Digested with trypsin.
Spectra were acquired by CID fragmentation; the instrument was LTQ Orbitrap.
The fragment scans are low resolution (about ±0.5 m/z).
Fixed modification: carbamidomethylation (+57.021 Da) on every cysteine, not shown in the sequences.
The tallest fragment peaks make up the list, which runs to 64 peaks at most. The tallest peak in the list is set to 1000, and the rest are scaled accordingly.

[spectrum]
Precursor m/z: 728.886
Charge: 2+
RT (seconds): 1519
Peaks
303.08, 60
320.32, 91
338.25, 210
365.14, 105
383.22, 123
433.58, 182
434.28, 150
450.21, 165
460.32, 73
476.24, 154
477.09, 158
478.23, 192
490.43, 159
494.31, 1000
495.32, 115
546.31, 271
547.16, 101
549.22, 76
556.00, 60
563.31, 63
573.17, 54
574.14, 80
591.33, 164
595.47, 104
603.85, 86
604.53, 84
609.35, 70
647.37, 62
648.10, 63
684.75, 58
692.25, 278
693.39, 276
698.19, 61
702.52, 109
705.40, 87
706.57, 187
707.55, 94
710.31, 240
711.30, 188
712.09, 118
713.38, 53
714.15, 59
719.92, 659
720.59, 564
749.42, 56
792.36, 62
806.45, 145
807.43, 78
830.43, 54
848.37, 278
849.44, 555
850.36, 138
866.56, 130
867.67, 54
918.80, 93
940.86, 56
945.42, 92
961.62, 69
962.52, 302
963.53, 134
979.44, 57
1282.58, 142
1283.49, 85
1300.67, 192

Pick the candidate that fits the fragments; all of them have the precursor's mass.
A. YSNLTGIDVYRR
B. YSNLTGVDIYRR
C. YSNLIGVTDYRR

C - YSNLIGVTDYRR.

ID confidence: 99%
Peak identities: b3 = 365.14, a4 = 450.21, b4-H2O = 460.32, y3-H2O = 476.24, b4 = 478.23, y8++ = 490.43, y3 = 494.31, y3 isotope = 495.32, a5 = 563.31, b5-H2O = 573.17, b5-NH3 = 574.14, b5 = 591.33, y10++ = 603.85, y4 = 609.35, y11++ = 647.37, y5-H2O = 692.25, y5 = 710.31, prec-H2O++ = 719.92, y6-NH3 = 792.36, b8-H2O = 830.43, b8 or y7-H2O = 848.37, y7-NH3 = 849.44, y7-NH3 isotope = 850.36, y7 = 866.56, y7 isotope = 867.67, b9-H2O = 945.42, y8-H2O = 961.62, y8-NH3 = 962.52, y8 = 979.44, b11 = 1282.58, b11 isotope = 1283.49